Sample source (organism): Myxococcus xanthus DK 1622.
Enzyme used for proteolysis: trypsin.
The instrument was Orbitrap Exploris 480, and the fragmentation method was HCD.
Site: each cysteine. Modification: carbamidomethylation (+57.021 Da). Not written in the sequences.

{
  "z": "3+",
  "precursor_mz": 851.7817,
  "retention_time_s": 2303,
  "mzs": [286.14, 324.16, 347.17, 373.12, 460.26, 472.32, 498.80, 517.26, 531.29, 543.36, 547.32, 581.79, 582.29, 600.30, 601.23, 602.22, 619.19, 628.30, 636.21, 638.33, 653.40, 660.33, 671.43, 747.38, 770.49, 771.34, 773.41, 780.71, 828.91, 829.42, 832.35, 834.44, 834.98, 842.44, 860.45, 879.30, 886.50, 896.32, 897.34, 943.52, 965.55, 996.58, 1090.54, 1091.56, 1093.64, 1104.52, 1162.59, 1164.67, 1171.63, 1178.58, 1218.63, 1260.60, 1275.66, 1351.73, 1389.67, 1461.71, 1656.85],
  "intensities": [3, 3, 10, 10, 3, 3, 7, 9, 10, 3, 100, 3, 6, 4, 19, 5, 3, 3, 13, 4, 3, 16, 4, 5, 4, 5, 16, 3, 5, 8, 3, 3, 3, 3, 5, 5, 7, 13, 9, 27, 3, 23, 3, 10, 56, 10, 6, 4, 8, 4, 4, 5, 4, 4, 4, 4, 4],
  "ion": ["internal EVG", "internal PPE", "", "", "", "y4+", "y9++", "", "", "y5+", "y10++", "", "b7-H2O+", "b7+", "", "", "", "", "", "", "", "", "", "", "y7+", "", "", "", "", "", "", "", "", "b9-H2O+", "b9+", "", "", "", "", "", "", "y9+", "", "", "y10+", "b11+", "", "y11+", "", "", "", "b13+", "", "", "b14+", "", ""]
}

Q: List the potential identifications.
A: AAEGGTLFLDEVGEAPPEVQAALLR
Confidence: very strong
Likely interfering peptide: M(+15.99)VCDNPYPCDLDLGLIEAIGDR, 3+, precursor 851.39. Ions: y3+ 347.17, y4+ 460.26, y5+ 531.29, b5+ 636.21, y6+ 660.33, y7+ 773.41, y8+ 886.50, y9+ 943.52, y11+ 1171.63